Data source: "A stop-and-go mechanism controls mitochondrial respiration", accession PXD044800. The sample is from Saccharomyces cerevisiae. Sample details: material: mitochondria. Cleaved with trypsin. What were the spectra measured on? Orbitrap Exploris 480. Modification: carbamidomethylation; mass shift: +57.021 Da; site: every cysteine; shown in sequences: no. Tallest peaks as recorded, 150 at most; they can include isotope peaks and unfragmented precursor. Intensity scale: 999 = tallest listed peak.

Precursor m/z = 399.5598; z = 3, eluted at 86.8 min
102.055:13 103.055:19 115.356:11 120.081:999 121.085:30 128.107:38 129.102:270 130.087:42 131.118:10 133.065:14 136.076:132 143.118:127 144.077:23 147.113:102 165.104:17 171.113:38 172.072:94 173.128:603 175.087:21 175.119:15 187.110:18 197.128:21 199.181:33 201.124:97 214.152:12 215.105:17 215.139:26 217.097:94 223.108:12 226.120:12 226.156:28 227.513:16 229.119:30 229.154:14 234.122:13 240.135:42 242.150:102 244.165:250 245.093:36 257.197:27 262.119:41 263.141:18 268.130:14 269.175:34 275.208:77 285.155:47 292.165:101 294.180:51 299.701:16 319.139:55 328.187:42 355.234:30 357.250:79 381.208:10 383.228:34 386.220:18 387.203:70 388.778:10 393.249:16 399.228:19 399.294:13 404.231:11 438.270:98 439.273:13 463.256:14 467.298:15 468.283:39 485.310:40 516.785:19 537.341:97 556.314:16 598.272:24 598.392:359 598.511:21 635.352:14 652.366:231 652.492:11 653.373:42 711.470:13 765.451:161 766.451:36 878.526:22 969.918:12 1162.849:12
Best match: FNGLLDVYKK, 50%; FNGLIDVYKK, 50%
The I/L forms fit the peaks equally well.
Measured neutral mass: 1195.658 Da
Explained peaks for the leading candidate: F immonium (120.081) | F immonium iso1 (121.085) | y1-H2O (129.102) | y1-NH3 (130.087) | Y immonium (136.076) | internal GL-CO (143.118) | internal NG-CO (144.077) | y1 (147.113) | internal GL (171.113) | internal NG (172.072) | internal LD-CO (201.124) | internal LD (229.119) | a2 (234.122) | b2-NH3 (245.093) | y2-H2O (257.197) | b2 (262.119) | internal VY (263.141) | y4++ (269.175) | y2 (275.208) | internal NGL (285.155) | internal YK (292.165) | b3 (319.139) | internal LDV (328.187) | y6++ (383.228) | y3 (438.270) | y3 iso1 (439.273) | y8++ (468.283) | b9-H2O++ (516.785) | y4 (537.341) | y5 (652.366) | y5 iso1 (653.373) | y6 (765.451) | y6 iso1 (766.451) | y7 (878.526)